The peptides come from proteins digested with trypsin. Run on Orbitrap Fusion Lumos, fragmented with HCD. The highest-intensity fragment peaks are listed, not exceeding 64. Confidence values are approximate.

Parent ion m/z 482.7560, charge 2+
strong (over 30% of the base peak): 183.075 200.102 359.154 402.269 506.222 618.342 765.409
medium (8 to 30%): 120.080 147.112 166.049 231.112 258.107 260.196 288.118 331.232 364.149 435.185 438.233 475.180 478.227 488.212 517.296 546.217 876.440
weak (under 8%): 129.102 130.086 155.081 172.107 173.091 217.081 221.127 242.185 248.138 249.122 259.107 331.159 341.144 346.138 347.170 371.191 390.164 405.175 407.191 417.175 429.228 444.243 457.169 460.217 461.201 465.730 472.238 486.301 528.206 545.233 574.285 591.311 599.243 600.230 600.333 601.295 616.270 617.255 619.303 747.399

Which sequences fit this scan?
AQFTDAAIK
Assignment confidence: 99%

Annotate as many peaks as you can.
  120.08 imm. F
  129.10 y1-H2O
  130.09 y1-NH3
  147.11 y1
  172.11 a2
  183.08 b2-NH3
  200.10 b2
  217.08 TD internal
  221.13 FT-CO internal
  231.11 FT-H2O internal
  242.19 y2-H2O
  249.12 FT internal
  258.11 DAA internal
  260.20 y2
  288.12 TDA internal
  331.23 y3
  346.14 FTD-H2O internal
  347.17 b3
  359.15 TDAA internal
  364.15 FTD internal
  371.19 DAAI internal
  402.27 y4
  435.19 FTDA internal
  438.23 y8-H2O(2+)
  517.30 y5
  545.23 b5-H2O
  546.22 b5-NH3
  600.33 y6-H2O
  616.27 b6-H2O
  617.26 b6-NH3
  618.34 y6
  747.40 y7-H2O
  765.41 y7
  876.44 y8-NH3

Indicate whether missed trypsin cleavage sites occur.
Zero.